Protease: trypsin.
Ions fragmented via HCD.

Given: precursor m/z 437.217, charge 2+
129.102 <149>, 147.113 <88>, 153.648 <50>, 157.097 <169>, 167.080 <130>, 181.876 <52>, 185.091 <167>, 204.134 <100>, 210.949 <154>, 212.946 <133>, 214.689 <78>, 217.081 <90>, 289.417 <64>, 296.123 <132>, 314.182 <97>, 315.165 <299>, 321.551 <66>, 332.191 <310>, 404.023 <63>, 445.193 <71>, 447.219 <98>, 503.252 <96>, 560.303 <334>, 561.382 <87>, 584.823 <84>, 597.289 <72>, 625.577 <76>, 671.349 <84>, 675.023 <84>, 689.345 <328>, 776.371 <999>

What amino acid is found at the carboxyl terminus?
Lysine [K].

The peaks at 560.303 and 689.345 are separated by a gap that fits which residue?
The difference is 129.042, which corresponds to glutamate (E), residue mass 129.043.

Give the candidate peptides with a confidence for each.
1. PSELDQGK	99%

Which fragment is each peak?
776.371	y7
560.303	y5
689.345	y6
332.191	y3
315.165	y3-17
157.097	a2
185.091	b2
129.102	y1-18
296.123	b3-18
167.080	b2-18
204.134	y2
447.219	y4
314.182	y3-18
217.081	int. SE
147.113	y1
445.193	int. SELD

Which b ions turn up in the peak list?
b2.

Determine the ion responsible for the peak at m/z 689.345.
The peak at m/z 689.345 belongs to y6, i.e. the last 6 residues (ELDQGK), charge 1+.